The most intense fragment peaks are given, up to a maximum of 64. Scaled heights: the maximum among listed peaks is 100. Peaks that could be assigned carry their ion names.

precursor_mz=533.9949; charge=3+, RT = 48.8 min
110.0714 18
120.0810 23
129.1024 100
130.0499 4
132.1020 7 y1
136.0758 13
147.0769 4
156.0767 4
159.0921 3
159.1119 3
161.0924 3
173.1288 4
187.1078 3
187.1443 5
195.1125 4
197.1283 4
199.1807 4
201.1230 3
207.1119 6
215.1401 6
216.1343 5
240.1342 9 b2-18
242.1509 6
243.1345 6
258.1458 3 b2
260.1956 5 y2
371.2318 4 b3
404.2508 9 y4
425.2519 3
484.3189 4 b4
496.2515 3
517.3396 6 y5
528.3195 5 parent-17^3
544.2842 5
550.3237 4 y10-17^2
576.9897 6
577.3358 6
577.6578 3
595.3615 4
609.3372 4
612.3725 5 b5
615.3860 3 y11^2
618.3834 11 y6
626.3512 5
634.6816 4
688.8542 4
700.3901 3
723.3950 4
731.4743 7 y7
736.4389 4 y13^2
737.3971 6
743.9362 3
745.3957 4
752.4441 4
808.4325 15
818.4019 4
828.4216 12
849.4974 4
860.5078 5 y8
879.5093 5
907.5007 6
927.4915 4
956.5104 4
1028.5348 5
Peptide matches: {"KELIQKELTIGSKL": "99%"}
PTMs: none; Theoretical neutral mass: 1598.9607 Da; Cleavages seen: 12 of 13; Species: Homo sapiens; Observed mass: 1598.963 Da; Stretches of unproven order: G11-S12

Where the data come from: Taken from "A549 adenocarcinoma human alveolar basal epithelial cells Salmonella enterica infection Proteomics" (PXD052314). Organisms in this study: Escherichia coli and Homo sapiens. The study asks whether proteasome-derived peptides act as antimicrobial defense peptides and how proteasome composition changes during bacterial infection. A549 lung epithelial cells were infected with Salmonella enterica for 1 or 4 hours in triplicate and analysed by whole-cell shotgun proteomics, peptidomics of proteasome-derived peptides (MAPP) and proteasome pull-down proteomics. Sample conditions: strain: A549; material: cells. Undigested sample; no protease applied. These are HCD spectra acquired on Orbitrap Exploris 480.